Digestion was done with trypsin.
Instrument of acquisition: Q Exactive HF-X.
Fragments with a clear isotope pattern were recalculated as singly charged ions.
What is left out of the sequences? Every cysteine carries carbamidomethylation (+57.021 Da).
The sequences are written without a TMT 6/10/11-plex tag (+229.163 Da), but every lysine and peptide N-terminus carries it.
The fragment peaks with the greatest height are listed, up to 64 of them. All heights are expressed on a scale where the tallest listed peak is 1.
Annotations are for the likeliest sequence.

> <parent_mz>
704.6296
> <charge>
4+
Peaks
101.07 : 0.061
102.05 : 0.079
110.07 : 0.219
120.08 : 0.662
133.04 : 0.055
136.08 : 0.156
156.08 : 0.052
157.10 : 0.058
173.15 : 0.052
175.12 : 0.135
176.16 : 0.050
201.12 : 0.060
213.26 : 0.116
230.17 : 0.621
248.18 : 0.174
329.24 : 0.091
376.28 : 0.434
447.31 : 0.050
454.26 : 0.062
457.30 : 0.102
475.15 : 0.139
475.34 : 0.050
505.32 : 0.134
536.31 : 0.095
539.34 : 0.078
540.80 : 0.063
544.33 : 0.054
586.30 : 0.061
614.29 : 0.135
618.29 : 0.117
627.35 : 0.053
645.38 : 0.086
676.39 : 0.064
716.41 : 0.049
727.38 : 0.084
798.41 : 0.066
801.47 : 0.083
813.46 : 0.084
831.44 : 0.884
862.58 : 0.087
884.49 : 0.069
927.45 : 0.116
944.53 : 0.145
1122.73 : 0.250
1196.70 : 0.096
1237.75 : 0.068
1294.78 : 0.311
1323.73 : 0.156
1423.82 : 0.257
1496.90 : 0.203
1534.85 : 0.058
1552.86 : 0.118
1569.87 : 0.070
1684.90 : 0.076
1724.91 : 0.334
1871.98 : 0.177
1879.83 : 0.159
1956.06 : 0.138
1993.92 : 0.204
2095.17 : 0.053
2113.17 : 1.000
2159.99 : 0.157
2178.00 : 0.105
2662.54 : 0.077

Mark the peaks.
- 376.28: y1 +K
- 505.32: y2 +E
- 862.58: y3 +K
- 1122.73: y5 +LF
- 1237.75: y6 +D
- 1294.78: y7 +G
- 1423.82: y8 +E
- 1552.86: y9 +E
- 1724.91: y11 +GD
- 1871.98: y12 +F
- 329.24: b1 +V
- 457.30: b2 +Q
- 544.33: b3 +S
- 645.38: b4 +T
- 716.41: b5 +A
- 831.44: b6 +D
- 944.53: b7 +I
- 1534.85: y9-H2O
- 101.07: Imm-Q
- 102.05: Imm-E
- 120.08: Imm-F
- 230.17: intact tag

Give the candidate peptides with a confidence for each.
* VQSTADIFGDEEGDLFKEK: 99%

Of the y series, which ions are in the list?
y1, y2, y3, y5, y6, y7, y8, y9, y11 and y12.

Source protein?
WASH complex subunit 2A (WASHC2A, Q641Q2), residues 476 to 494 (not unique: other genes encoding it, 1).

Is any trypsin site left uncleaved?
1 (after K17).